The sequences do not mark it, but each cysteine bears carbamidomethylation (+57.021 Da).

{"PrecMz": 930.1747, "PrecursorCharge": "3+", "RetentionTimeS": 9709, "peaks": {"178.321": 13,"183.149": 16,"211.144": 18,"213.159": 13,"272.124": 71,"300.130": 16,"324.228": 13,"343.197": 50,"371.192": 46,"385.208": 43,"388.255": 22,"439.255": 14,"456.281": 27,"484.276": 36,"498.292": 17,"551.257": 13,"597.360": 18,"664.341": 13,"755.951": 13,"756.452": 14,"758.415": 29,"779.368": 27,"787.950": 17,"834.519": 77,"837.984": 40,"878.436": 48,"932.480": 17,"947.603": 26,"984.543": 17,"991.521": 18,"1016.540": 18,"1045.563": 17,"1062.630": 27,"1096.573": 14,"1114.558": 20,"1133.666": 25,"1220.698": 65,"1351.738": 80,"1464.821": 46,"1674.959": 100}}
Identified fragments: 183.149: int. PI-CO | 211.144: int. PI | 213.159: int. VI | 272.124: b3 | 300.130: int. NGQ | 324.228: int. PII | 343.197: a4 | 371.192: b4 | 385.208: int. GDVI | 388.255: y4 | 456.281: a5 | 484.276: b5 | 597.360: b6 | 834.519: y8 | 837.984: y16++ | 947.603: y9 | 1062.630: y10 | 1096.573: y21++ | 1114.558: b11 | 1133.666: y11 | 1220.698: y12 | 1351.738: y13 | 1464.821: y14 | 1674.959: y16
Top candidate: VGDVILSMNGQPIIMSADLPHLVGALK
Conf.: almost certain
Mass error: -0.2 ppm
Bonds covered: 13 of 26
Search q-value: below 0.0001
Precursor neutral mass: 2787.502 Da
Stretches of unproven order: V1-D3, S7-Q11, P12-I13, P20-V23, G24-K27

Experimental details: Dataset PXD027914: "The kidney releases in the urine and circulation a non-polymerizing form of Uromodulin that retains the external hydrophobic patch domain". Recorded for this sample: organism: Homo sapiens; method: Orbitrap Fusion Lumos, trypsin digest, EThcD. The proteins had been digested by trypsin. Fragmentation = HCD.